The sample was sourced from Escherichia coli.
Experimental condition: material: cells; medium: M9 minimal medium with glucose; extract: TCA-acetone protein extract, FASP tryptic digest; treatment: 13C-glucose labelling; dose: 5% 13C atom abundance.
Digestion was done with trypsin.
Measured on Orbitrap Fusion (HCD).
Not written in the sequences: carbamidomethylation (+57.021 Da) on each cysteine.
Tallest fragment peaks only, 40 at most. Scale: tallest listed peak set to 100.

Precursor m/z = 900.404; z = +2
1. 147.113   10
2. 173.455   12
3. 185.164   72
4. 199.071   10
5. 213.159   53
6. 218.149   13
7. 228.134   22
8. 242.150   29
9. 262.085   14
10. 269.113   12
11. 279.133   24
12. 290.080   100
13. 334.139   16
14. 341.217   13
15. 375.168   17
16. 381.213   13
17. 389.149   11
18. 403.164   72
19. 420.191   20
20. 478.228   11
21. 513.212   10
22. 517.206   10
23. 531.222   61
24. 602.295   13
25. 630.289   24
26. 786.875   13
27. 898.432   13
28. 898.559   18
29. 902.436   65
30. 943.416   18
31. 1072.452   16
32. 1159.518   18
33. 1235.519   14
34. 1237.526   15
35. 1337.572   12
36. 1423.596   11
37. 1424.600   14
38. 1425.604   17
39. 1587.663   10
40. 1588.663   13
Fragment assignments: no assignments
Best hit: no reliable match